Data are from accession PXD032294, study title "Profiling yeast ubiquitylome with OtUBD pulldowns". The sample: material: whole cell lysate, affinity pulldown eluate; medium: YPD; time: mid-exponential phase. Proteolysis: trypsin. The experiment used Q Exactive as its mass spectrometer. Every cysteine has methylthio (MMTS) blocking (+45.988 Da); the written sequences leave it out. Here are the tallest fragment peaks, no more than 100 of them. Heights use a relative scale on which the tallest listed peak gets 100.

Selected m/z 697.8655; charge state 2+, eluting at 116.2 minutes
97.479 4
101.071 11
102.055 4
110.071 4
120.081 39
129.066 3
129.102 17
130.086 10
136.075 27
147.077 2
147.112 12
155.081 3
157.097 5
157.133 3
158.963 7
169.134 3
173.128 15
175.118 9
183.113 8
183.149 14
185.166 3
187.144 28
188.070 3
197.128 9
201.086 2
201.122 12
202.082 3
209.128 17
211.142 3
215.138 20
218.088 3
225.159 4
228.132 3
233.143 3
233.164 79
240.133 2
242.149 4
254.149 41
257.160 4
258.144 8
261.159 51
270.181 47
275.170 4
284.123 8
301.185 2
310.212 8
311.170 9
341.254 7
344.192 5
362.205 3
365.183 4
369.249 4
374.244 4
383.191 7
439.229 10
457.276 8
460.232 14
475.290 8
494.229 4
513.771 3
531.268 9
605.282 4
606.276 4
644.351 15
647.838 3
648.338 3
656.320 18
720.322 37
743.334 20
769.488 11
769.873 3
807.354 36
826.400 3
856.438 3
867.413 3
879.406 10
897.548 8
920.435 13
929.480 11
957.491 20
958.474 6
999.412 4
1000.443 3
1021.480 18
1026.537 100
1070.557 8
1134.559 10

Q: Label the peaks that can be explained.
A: 147.112: y1 +K; 365.183: y3 +M[+15.9949]A; 494.229: y4 +E; 720.322: y6 +PE; 807.354: y7 +S; 920.435: y8 +L; 1021.480: y9 +T; 1134.559: y10 +I; 261.159: b2 +FI; 374.244: b3 +I; 475.290: b4 +T; 129.102: y1-18; 130.086: y1-17; 201.122: y2-17; 301.185: y3-64; 656.320: y6-64; 856.438: y8-64; 957.491: y9-64; 457.276: b4-18; 233.164: a2; 102.055: immonium E; 120.081: immonium F

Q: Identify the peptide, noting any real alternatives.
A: FIITLSPEEM[+15.9949]AK [0.99]

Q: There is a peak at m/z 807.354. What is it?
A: Ion y7 is the peak at m/z 807.354: the last 7 residues (SPEEMAK), charge 1+.